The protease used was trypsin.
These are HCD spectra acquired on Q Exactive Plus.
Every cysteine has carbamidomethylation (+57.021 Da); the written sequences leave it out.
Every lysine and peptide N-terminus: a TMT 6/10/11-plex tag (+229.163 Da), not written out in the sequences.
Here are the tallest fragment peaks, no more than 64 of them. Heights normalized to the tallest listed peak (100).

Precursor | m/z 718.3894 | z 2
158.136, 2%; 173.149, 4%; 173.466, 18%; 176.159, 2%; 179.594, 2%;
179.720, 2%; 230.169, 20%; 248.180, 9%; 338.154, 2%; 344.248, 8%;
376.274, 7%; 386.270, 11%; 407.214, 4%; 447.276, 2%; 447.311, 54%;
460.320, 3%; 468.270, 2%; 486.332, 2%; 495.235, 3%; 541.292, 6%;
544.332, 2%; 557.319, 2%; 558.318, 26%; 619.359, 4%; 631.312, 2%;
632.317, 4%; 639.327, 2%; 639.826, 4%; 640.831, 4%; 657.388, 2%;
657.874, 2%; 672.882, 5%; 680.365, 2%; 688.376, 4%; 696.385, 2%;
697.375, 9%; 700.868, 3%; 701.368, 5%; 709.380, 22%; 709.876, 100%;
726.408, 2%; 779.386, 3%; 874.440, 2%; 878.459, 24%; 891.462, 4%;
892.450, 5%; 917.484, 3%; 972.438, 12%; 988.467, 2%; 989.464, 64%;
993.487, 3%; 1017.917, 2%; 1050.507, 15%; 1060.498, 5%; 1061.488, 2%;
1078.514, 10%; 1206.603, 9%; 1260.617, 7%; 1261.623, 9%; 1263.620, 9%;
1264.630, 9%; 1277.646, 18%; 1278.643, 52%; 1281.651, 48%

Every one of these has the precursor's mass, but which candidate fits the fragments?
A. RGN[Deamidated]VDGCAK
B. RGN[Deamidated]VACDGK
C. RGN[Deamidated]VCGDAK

RGN[Deamidated]VCGDAK, option C.

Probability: 99%
Explained peaks:
709.88 precursor-NH3(2+)
989.46 b7
447.31 y2
558.32 b3
878.46 y6
709.38 precursor-H2O(2+)
230.17 tag ion
1050.51 y8
972.44 b7-NH3
386.27 b1
376.27 y1
541.29 b3-NH3
1060.50 b8
619.36 y4
779.39 y5
993.49 y7
495.24 b7(2+)
657.39 b4
874.44 b6
544.33 y3-H2O